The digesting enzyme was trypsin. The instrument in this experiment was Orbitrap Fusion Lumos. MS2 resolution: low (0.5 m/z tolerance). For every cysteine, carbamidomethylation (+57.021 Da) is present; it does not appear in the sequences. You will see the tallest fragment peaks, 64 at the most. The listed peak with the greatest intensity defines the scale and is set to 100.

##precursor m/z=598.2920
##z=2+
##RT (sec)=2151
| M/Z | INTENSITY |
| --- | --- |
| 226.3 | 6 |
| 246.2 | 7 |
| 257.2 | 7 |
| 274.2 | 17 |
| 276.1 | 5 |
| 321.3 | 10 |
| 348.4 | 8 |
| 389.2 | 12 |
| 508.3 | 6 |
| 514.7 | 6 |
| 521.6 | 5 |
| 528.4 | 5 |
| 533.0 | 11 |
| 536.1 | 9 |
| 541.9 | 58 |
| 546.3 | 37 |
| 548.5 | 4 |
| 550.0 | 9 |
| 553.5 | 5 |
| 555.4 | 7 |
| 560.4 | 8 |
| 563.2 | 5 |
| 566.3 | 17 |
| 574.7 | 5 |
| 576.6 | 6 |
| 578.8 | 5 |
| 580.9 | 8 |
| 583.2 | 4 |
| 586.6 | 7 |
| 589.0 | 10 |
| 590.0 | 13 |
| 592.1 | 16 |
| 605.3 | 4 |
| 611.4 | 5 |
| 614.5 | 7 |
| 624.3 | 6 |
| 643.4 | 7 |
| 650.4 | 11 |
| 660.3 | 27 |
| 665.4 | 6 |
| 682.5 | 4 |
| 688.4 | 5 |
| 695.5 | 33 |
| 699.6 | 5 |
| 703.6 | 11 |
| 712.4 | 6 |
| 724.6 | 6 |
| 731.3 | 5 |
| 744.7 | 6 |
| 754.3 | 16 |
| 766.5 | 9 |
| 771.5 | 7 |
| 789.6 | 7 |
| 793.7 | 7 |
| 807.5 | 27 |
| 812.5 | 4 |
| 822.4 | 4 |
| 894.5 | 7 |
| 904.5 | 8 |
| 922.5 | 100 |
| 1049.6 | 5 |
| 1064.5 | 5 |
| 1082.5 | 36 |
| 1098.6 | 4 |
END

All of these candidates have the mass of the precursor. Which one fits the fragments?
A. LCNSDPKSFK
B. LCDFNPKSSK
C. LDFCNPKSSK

B
b and y ions matched to peaks: 6 for A, 12 for B and 8 for C.

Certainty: high
Fragment assignments: [(321.3, "y3 +SSK"), (546.3, "y5 +PK"), (660.3, "y6 +N"), (807.5, "y7 +F"), (922.5, "y8 +D"), (1082.5, "y9 +C"), (541.9, "y9^2"), (274.2, "b2 +LC"), (389.2, "b3 +D"), (536.1, "b4 +F"), (650.4, "b5 +N"), (1049.6, "b9"), (528.4, "y5-H2O"), (643.4, "y6-NH3"), (789.6, "y7-H2O"), (904.5, "y8-H2O"), (1064.5, "y9-H2O"), (533.0, "y9-H2O^2"), (246.2, "a2"), (508.3, "a4")]